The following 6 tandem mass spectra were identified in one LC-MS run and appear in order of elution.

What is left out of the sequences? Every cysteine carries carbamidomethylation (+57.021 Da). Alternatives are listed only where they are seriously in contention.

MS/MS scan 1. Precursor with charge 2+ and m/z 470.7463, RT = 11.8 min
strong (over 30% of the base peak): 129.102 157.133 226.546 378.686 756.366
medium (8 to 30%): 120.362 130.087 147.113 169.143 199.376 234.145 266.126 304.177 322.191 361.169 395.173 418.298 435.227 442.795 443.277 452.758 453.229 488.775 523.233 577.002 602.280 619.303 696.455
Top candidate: AIHQEQSK
Estimated probability: 0.99
Modifications: none; Elemental formula: C39H65N13O14; Monoisotopic mass: 939.4774 Da; Precursor error: +0.7 ppm; Backbone bonds with an ion: 5 of 7; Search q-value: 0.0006; Measured neutral mass: 939.478 Da; Stretches of unproven order: Q4-Q6
Assignments: 147.113 [y_1], 234.145 [y_2], 619.303 [y_5], 756.366 [y_6], 378.686 [y_6^2], 435.227 [y_7^2], 322.191 [b_3], 129.102 [y_1-18], 130.087 [y_1-17], 602.280 [y_5-17], 304.177 [b_3-18], 157.133 [a_2], 266.126 [int(HQ)]

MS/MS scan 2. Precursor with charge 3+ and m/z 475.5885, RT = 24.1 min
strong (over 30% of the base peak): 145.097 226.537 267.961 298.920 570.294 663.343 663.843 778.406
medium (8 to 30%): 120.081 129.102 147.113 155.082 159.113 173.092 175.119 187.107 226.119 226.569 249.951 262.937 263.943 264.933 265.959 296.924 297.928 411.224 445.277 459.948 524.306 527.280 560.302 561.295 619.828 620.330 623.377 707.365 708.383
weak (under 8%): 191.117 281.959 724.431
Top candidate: VSVSGTTYEVARR
Estimated probability: 0.90
Modifications: none; Elemental formula: C60H101N19O21; Monoisotopic mass: 1423.7419 Da; Precursor error: +1.2 ppm; Backbone bonds with an ion: 4 of 12; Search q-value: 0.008; Measured neutral mass: 1423.744 Da; Stretches of unproven order: S4-R12
Assignments: 175.119 [y_1], 570.294 [y_10^2], 619.828 [y_11^2], 663.343 [y_12^2], 187.107 [b_2], 159.113 [a_2], 620.330 [y_11^2 isotope], 663.843 [y_12^2 isotope]

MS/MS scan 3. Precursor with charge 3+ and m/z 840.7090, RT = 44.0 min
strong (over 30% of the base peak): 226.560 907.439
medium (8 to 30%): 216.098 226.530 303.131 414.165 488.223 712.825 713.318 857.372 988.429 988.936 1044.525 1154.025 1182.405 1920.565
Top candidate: TNSEIYVSSDGCYHGSPTVQYR
Estimated probability: 0.90
Modifications: only the fixed ones; Elemental formula: C107H158N30O39S; Monoisotopic mass: 2519.1023 Da; Precursor error: +1.1 ppm; Backbone bonds with an ion: 6 of 21; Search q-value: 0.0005; Measured neutral mass: 2519.105 Da; Stretches of unproven order: T1-N2, E4-I5, Y6-V7, S8-D10, G11-Y13, H14-R22
Assignments: 1044.525 [y_9], 712.825 [y_12^2], 857.372 [y_15^2], 988.429 [y_17^2], 216.098 [b_2], 303.131 [b_3], 414.165 [b_4-18], 988.936 [y_17^2 isotope]

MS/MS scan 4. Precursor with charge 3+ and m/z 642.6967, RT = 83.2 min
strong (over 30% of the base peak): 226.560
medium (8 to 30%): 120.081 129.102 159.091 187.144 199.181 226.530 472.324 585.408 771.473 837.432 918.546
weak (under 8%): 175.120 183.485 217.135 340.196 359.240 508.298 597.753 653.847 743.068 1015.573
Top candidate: IAKLDAPDSPFDAIILAR
Estimated probability: 0.90
Modifications: none; Elemental formula: C88H144N22O26; Monoisotopic mass: 1925.0622 Da; Precursor error: +3.1 ppm; Backbone bonds with an ion: 7 of 17; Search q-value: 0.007; Measured neutral mass: 1925.068 Da; Stretches of unproven order: I1-S9, D12-A13, L16-A17
Assignments: 175.120 [y_1], 359.240 [y_3], 472.324 [y_4], 585.408 [y_5], 771.473 [y_7], 918.546 [y_8], 1015.573 [y_9], 508.298 [y_9^2], 120.081 [imm. F]

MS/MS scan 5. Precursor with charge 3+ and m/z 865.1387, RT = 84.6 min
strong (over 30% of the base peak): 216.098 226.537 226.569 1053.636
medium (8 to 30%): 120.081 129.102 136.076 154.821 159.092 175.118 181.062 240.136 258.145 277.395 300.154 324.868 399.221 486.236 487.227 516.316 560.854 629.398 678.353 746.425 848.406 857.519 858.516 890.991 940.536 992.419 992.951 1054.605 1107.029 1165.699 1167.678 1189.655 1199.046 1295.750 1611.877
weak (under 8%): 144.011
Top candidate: SQGNVVEVAVWEKNPVIDIGALQK
Estimated probability: 0.90
Modifications: none; Elemental formula: C116H189N31O36; Monoisotopic mass: 2592.3912 Da; Precursor error: +1.2 ppm; Backbone bonds with an ion: 10 of 23; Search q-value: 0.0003; Measured neutral mass: 2592.394 Da; Stretches of unproven order: S1-Q2, G3-V5, V6-E7, A9-E12, P15-V16, I17-D18, G20-K24
Assignments: 516.316 [y_5], 629.398 [y_6], 857.519 [y_8], 1053.636 [y_10], 1167.678 [y_11], 1295.750 [y_12], 890.991 [y_16^2], 940.536 [y_17^2], 1054.605 [y_19^2], 1189.655 [y_22^2], 216.098 [b_2], 486.236 [b_5], 129.102 [y_1-18], 258.145 [y_2-17], 300.154 [int(EVA)], 159.092 [imm. W]

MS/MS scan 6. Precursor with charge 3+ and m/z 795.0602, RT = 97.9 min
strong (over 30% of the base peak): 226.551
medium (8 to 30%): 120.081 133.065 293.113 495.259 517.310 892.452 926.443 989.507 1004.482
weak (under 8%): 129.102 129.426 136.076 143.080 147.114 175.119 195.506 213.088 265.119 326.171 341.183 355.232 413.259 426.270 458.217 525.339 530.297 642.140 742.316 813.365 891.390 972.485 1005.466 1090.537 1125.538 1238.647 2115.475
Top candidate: YELCPDIIFAATPPYDGTLAR
Estimated probability: 0.90
Modifications: only the fixed ones; Elemental formula: C109H163N25O33S; Monoisotopic mass: 2382.1566 Da; Precursor error: +0.9 ppm; Backbone bonds with an ion: 7 of 20; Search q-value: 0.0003; Measured neutral mass: 2382.159 Da; Stretches of unproven order: Y1-E2, L3-I7, F9-T12, P14-D16, G17-A20
Assignments: 175.119 [y_1], 517.310 [y_5], 892.452 [y_8], 989.507 [y_9], 495.259 [y_9^2], 293.113 [b_2], 891.390 [b_7], 1004.482 [b_8], 972.485 [y_9-17], 265.119 [a_2], 143.080 [int(AA)], 213.088 [int(PD)], 326.171 [int(PDI)], 341.183 [int(AATP)], 120.081 [imm. F], 136.076 [imm. Y]

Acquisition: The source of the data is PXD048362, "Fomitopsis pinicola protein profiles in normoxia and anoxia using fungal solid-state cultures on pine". Origin (species): Fomitopsis pinicola. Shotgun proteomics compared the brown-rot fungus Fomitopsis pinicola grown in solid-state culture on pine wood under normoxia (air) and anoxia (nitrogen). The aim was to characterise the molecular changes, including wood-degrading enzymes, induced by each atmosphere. Protease for the digest: trypsin. Which instrument? Orbitrap Exploris 480.